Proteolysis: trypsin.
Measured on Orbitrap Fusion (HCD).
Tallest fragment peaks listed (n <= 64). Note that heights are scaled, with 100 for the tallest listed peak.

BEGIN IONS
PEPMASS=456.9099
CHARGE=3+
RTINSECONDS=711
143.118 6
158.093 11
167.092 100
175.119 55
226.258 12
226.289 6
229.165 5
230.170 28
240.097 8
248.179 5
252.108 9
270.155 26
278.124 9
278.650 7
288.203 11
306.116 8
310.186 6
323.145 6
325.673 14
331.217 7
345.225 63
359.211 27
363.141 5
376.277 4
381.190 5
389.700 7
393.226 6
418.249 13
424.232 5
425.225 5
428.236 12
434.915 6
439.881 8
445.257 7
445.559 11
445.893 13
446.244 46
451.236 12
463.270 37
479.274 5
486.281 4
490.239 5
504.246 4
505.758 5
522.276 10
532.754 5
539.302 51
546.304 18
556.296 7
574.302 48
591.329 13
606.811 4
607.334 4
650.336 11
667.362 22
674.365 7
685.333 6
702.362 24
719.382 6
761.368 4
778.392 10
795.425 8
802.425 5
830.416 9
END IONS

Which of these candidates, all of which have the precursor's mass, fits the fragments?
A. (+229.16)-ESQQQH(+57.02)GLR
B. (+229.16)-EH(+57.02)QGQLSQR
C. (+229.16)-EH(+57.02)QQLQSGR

The answer is (+229.16)-ESQQQH(+57.02)GLR, option A.

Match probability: 90%
Peaks accounted for: 158.093 y1-17 | 175.119 y1 | 230.170 cleaved tag | 252.108 internal H(+57.02)G | 270.155 y4^2 | 288.203 y2 | 323.145 internal QH(+57.02) | 325.673 y5-17^2 | 331.217 a1 | 345.225 y3 | 359.211 b1 | 389.700 y6-17^2 | 418.249 a2 | 428.236 b2-18 | 446.244 b2 | 451.236 p-17^3 | 504.246 b6-17^2 | 505.758 y8^2 | 522.276 y4-17 | 532.754 b7-17^2 | 539.302 y4 | 546.304 a3 | 556.296 b3-18 | 574.302 b3 | 650.336 y5-17 | 667.362 y5 | 674.365 a4 | 685.333 b4-17 | 702.362 b4 | 778.392 y6-17 | 795.425 y6 | 802.425 a5 | 830.416 b5